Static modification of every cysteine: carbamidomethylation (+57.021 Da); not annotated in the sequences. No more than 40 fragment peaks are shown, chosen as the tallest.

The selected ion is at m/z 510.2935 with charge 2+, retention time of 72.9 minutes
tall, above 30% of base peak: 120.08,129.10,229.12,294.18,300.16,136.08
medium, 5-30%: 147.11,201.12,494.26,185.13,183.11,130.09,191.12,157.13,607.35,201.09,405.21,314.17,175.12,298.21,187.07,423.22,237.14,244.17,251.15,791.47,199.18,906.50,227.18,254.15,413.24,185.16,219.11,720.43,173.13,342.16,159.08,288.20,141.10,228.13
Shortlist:
1. IDALLAEFK (prob. 99%)
Mods: none | Chemical formula: C48H78N10O14 | Calculated monoisotopic mass: 1018.5699 Da | Precursor error: +2.5 ppm | Backbone bonds with an ion: 8 of 8 | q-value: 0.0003 | From protein: Hemolysin C (tlyC, Q73NB2) | Position in protein: 121-129 | Organism: Treponema denticola | Observed mass: 1018.572 Da | Stretches of unproven order: none
Fragment annotation: 147.11 y1, 294.18 y2, 423.22 y3, 494.26 y4, 607.35 y5, 720.43 y6, 791.47 y7, 906.50 y8, 229.12 b2, 300.16 b3, 413.24 b4, 129.10 y1-18, 130.09 y1-17, 405.21 y3-18, 201.12 a2, 157.13 int. AL-28, 159.08 int. DA-28, 185.13 int. AL, 187.07 int. DA, 199.18 int. LL-28, 201.09 int. AE, 227.18 int. LL, 298.21 int. ALL, 314.17 int. LAE, 120.08 imm(F)

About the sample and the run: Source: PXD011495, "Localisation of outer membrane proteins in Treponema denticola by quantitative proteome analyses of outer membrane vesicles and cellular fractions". Species sampled: Treponema denticola ATCC 35405. Sample conditions: strain: ATCC 35405. The protease here was trypsin. Fragmentation by HCD; spectra measured on Q Exactive.